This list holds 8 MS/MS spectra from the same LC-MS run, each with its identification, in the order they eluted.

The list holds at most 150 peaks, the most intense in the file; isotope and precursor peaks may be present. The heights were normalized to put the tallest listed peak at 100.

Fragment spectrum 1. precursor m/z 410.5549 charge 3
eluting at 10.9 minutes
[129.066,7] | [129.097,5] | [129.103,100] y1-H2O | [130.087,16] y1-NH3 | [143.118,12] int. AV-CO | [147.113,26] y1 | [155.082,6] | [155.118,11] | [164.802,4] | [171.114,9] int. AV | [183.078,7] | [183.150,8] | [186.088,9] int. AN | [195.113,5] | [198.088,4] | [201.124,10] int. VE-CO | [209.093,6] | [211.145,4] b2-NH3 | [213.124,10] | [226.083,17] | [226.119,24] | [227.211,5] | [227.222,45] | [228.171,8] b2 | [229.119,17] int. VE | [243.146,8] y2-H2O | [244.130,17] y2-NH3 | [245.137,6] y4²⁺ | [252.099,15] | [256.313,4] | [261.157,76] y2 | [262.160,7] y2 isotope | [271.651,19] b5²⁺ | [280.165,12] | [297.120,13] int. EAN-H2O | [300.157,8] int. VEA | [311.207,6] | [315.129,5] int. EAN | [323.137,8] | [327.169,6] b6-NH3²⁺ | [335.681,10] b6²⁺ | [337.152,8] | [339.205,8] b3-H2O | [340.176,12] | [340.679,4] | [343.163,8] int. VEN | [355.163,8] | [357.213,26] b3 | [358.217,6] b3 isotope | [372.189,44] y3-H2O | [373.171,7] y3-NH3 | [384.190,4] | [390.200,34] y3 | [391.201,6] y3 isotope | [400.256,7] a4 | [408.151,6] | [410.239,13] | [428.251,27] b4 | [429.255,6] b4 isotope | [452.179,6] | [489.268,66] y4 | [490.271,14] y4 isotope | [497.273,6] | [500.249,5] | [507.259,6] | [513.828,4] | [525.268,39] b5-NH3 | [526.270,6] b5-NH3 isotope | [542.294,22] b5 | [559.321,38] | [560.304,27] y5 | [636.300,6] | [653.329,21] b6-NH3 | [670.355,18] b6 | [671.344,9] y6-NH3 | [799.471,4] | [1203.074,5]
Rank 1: KVEANQAVENK
Confidence: very high, 99%
PTMs: none
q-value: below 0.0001

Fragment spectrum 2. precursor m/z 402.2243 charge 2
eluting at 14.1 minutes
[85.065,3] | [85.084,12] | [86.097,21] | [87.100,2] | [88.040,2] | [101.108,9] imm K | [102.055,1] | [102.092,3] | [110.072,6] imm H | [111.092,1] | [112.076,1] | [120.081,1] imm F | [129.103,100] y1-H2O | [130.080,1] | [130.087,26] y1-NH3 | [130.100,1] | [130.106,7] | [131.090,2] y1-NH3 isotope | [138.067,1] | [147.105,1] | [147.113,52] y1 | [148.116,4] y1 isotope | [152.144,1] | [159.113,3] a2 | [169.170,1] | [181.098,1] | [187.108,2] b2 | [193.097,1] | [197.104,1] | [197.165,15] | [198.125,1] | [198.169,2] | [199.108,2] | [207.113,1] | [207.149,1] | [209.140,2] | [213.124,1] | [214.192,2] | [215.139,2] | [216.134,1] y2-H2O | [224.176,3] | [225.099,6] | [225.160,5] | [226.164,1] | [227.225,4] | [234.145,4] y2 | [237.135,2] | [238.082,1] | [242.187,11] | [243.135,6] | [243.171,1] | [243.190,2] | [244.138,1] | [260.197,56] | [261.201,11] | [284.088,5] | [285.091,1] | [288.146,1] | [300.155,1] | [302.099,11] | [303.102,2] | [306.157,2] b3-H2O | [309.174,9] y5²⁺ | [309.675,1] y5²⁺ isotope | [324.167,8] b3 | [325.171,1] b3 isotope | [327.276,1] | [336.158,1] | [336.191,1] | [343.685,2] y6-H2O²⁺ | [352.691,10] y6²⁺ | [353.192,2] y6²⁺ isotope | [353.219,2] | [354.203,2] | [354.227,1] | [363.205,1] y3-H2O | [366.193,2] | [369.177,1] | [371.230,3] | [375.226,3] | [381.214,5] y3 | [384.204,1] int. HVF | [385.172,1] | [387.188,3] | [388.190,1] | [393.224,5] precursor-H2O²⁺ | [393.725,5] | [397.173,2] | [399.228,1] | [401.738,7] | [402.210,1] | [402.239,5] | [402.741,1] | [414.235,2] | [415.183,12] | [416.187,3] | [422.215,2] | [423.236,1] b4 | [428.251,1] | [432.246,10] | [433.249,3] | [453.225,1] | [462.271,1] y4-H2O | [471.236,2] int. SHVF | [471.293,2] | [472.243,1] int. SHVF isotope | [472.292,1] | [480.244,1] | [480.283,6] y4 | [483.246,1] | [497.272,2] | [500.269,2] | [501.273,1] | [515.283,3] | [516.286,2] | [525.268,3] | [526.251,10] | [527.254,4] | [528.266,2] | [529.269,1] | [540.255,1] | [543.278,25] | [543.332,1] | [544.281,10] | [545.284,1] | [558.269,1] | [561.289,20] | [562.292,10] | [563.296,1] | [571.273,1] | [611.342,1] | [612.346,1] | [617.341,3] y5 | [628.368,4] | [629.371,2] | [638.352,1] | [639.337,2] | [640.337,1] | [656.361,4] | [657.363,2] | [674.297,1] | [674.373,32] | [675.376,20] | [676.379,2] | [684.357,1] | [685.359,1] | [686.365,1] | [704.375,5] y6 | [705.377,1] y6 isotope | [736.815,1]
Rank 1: VSHVFSK
Confidence: very high, 99%
PTMs: none
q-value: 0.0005
Apparently also in the isolation window: KLEGDLK (2+), giving b2 242.19, y2 260.20, b3 371.23, y3 375.23, b4 428.25, y4 432.25, b5 543.28, y5 561.29, b6 656.36, y6 674.37

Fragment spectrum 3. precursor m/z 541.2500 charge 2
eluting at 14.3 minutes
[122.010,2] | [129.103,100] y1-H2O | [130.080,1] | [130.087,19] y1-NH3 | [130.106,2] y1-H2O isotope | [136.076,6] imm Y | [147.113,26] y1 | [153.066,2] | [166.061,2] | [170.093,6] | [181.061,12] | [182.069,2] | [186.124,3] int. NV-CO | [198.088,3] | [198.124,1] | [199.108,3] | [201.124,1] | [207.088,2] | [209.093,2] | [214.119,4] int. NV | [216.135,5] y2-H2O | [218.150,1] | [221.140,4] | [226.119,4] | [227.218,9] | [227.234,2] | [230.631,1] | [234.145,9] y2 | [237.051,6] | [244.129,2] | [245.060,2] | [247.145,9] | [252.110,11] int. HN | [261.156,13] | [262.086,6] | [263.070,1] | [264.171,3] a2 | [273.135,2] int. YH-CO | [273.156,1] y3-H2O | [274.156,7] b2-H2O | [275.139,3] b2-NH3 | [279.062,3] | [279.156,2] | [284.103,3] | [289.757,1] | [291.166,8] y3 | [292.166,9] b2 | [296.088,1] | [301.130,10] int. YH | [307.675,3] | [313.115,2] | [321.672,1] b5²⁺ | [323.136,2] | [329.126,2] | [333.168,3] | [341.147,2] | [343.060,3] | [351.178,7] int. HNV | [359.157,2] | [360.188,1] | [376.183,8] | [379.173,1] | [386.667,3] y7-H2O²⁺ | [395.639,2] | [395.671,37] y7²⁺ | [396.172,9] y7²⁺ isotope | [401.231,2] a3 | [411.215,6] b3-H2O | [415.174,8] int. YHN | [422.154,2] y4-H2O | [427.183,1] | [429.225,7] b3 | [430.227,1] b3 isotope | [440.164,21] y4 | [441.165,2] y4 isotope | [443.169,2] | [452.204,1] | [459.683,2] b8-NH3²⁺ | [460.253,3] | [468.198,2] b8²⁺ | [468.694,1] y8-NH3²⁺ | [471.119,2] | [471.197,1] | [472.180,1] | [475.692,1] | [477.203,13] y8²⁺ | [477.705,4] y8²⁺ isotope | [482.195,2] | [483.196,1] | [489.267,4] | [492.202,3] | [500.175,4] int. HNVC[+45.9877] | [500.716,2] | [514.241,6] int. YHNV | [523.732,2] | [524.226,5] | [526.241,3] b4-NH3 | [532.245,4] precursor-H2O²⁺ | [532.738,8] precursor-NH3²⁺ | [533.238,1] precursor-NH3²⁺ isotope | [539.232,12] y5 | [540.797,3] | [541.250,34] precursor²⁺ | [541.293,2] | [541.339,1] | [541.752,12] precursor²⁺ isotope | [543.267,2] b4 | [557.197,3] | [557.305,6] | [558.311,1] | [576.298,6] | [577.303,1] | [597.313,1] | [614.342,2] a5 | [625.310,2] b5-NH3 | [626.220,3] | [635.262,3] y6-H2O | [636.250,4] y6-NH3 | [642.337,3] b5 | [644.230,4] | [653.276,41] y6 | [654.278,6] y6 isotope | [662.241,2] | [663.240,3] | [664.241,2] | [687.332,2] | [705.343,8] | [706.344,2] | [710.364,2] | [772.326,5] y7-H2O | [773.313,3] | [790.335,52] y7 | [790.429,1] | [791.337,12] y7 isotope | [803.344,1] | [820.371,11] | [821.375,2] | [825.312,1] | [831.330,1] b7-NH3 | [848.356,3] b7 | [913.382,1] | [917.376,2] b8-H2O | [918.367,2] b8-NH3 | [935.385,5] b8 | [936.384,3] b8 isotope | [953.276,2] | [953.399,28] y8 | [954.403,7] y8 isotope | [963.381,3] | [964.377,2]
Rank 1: KYHNVC[+45.9877]GSK
Confidence: high, 90%

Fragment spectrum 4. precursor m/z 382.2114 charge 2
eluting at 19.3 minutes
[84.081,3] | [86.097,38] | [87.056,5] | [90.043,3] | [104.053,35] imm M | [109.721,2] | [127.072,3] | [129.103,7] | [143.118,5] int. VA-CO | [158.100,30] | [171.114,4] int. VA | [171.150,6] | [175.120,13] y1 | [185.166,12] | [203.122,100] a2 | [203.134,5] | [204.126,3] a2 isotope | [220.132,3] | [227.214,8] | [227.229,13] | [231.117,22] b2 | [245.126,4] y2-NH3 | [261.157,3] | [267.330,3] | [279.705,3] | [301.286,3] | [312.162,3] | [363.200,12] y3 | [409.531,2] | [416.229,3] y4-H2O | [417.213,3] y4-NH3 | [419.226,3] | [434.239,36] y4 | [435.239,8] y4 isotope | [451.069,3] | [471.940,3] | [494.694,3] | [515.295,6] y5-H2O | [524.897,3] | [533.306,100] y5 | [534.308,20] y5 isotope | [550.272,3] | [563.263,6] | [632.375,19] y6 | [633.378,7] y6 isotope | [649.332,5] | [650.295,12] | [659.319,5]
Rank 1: MVVATSR
Confidence: very high, 98%
PTMs: none
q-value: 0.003

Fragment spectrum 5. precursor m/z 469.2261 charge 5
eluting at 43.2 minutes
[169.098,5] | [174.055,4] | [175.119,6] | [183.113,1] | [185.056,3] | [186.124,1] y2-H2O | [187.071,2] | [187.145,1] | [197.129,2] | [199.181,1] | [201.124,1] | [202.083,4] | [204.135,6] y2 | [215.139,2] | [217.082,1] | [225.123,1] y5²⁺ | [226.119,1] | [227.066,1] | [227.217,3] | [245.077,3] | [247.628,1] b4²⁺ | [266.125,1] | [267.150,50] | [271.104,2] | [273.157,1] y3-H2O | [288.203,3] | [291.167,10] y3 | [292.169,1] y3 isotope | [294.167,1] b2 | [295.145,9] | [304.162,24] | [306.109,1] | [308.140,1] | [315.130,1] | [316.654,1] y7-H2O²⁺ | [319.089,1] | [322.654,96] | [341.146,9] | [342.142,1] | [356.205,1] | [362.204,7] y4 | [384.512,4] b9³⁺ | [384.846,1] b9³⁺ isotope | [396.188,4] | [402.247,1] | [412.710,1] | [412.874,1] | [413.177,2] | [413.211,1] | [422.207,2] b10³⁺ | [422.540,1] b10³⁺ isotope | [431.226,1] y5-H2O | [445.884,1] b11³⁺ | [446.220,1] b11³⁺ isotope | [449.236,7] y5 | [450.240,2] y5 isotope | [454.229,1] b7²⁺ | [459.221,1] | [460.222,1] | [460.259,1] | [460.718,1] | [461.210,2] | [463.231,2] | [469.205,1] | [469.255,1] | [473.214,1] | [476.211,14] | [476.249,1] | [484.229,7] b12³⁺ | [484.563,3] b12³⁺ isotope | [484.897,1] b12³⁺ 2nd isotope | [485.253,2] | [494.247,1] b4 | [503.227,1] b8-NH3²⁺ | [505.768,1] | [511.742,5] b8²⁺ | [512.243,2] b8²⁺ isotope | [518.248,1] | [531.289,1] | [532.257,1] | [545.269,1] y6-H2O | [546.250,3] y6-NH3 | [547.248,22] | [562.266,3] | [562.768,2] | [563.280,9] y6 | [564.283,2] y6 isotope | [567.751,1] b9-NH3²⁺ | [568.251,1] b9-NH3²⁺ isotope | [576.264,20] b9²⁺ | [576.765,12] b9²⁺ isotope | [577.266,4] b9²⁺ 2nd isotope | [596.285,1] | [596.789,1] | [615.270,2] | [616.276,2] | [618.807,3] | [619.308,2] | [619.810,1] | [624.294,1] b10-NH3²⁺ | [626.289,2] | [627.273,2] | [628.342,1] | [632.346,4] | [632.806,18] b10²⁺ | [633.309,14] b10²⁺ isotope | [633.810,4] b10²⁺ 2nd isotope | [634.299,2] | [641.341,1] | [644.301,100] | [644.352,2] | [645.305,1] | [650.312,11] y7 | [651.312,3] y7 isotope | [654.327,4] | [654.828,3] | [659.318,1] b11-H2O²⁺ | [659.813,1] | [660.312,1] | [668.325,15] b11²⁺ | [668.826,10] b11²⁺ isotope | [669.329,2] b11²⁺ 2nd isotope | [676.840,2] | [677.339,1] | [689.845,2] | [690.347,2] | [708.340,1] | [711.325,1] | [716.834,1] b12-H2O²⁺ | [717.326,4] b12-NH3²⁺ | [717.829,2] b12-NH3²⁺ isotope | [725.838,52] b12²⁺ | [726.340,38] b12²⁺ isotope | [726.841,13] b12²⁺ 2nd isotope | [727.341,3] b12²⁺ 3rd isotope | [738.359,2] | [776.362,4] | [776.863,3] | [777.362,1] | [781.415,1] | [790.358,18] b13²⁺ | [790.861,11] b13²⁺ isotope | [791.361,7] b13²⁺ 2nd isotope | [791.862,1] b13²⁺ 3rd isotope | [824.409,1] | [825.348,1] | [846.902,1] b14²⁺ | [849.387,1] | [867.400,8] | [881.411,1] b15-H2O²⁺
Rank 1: RHAEQERDELADEISNSASGK
Confidence: very high, 99%
PTMs: none
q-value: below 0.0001

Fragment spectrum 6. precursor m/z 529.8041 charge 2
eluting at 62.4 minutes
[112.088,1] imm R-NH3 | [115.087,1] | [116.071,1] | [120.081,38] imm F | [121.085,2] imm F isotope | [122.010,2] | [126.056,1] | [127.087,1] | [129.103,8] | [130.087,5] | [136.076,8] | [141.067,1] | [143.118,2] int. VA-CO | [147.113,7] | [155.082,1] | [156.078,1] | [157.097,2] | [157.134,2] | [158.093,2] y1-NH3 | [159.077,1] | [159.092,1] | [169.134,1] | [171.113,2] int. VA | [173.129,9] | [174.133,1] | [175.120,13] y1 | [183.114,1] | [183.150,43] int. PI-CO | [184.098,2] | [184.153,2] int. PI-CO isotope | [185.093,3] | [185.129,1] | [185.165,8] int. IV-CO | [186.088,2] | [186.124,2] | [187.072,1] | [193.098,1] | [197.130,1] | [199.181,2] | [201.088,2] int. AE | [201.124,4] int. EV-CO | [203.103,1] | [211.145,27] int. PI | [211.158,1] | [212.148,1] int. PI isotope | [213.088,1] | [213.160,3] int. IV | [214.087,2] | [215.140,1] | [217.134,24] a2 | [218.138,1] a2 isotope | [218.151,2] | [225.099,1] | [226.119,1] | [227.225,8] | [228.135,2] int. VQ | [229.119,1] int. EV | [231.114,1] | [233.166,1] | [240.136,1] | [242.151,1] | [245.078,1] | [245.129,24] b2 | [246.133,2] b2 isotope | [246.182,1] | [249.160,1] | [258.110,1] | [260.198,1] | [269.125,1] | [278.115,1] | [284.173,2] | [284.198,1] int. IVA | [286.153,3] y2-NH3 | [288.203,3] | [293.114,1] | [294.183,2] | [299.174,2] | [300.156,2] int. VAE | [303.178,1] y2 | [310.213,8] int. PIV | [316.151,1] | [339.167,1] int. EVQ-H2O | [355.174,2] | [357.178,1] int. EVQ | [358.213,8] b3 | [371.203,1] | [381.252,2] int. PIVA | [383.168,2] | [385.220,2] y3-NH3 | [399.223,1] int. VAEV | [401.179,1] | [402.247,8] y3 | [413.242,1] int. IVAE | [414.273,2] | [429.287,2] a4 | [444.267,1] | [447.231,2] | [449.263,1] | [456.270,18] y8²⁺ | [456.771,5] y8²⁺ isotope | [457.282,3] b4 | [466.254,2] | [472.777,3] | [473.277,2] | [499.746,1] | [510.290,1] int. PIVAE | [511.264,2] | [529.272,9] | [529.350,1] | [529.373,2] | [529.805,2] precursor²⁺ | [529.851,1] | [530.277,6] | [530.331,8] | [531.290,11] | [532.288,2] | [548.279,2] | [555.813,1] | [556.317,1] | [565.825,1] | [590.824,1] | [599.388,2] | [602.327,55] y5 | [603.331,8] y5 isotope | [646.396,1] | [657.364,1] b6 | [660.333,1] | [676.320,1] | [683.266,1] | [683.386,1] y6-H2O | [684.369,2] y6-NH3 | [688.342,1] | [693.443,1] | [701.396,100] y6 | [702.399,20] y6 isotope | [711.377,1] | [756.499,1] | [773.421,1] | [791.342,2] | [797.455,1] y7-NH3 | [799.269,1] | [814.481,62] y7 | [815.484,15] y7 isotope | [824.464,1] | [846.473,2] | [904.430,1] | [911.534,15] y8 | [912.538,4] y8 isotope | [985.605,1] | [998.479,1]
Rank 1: FPIVAEVQR
Confidence: very high, 99%
PTMs: none
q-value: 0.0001

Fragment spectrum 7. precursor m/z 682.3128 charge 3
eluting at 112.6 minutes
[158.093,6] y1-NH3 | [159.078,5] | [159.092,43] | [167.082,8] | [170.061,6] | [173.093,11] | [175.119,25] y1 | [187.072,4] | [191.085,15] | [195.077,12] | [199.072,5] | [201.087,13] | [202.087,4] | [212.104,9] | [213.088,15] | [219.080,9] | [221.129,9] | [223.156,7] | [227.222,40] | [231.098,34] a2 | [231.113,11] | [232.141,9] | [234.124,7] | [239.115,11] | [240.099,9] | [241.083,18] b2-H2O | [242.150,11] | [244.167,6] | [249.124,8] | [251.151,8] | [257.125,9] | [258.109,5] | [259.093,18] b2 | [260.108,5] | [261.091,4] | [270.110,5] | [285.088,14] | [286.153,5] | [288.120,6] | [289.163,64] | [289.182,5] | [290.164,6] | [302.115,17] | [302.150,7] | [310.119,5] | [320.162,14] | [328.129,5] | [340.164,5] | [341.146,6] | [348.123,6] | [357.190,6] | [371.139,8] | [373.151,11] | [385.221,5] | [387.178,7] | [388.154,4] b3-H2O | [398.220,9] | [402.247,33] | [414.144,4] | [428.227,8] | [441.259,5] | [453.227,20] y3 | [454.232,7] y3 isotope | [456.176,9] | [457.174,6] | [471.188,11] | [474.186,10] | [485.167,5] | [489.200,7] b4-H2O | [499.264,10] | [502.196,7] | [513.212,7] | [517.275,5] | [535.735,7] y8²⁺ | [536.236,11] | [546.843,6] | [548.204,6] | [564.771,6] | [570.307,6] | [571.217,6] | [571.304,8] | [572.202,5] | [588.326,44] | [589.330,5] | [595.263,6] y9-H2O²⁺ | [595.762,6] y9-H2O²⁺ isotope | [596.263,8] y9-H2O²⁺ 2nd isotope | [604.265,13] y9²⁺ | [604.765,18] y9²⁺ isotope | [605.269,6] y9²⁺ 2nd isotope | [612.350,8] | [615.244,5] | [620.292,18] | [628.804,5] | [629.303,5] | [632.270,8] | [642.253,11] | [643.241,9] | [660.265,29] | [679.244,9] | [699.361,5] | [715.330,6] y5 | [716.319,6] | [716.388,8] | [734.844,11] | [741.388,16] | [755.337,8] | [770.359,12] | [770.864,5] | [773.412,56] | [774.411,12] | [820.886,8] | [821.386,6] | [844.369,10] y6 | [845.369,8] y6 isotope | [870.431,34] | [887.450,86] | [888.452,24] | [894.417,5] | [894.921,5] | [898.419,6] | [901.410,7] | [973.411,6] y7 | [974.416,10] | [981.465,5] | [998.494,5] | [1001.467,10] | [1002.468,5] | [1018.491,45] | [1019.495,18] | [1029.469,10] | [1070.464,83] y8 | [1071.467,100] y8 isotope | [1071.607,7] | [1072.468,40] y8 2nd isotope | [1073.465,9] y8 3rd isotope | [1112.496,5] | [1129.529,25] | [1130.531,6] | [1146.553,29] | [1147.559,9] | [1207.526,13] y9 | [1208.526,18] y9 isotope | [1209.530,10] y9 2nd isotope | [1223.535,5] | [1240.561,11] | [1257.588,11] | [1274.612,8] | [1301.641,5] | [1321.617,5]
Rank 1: EEFTAFLHPEEFDFMR
Confidence: very high, 99%
PTMs: none
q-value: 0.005
Apparently also in the isolation window: WDAESAIQQMNGQWLGGR (3+), giving y2 232.14, y3 289.16, b2 302.12, b3 373.15, y4 402.25, b4 502.20, y5 588.33, b6 660.27, y6 716.39, y7 773.41, y8 887.45, b8 901.41, y9 1018.49, b9 1029.47, y10 1146.55, y11 1274.61

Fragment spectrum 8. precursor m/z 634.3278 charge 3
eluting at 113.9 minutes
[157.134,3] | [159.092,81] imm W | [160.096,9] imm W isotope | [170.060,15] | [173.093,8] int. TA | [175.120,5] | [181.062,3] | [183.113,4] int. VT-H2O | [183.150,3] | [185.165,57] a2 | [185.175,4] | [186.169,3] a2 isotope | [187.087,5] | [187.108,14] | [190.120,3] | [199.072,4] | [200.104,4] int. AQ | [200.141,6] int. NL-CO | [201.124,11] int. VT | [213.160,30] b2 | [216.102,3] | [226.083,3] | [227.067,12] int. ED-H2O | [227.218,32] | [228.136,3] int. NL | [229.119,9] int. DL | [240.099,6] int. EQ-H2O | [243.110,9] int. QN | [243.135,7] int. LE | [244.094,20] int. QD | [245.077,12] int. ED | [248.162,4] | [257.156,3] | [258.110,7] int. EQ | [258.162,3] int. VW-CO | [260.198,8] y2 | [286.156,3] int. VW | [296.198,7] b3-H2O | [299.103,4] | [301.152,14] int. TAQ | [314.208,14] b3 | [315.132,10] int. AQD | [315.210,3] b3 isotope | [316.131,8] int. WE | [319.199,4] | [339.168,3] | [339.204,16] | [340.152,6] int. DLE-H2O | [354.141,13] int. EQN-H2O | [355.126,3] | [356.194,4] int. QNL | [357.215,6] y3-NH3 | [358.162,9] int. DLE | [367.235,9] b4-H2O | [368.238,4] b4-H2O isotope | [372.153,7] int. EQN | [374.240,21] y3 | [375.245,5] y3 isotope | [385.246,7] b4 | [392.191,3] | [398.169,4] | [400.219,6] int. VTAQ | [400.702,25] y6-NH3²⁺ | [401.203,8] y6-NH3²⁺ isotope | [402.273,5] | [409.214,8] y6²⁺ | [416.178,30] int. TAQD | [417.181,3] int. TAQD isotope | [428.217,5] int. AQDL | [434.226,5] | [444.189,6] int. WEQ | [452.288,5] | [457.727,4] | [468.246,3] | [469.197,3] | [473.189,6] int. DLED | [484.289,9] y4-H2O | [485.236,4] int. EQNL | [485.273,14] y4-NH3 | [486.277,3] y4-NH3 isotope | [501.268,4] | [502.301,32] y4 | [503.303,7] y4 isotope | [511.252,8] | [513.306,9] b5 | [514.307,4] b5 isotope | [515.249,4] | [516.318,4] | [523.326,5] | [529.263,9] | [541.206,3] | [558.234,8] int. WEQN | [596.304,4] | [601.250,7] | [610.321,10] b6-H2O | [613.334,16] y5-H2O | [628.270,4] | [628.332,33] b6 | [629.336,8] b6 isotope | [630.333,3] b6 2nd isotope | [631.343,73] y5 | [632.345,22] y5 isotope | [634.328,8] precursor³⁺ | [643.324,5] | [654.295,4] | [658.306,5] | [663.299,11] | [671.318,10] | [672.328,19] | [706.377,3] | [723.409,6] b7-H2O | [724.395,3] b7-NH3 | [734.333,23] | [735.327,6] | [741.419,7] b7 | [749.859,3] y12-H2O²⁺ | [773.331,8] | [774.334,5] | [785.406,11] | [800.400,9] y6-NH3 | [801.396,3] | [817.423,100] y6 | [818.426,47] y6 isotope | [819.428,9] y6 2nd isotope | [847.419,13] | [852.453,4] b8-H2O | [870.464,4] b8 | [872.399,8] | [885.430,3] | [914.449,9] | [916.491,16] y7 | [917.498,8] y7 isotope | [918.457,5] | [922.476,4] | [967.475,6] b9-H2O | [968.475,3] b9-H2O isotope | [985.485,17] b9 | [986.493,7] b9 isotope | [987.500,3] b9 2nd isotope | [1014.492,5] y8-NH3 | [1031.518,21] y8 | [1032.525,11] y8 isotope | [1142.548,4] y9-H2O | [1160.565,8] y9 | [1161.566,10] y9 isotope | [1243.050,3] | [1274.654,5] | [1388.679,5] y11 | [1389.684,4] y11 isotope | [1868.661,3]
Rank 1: IVTAQDLEDVWEQNLK
Confidence: very high, 99%
PTMs: none
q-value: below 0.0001

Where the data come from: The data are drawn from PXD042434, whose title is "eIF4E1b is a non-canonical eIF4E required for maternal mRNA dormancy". Sample: Danio rerio. Anti-GFP agarose immunoprecipitation from oocyte or embryo lysates, on-bead tryptic digestion; nanoLC (PepMap C18, 120 min gradient) on Orbitrap Exploris 480 or Orbitrap Eclipse with FAIMS, data-dependent acquisition. For digestion, trypsin was used. Ion dissociation was performed by HCD.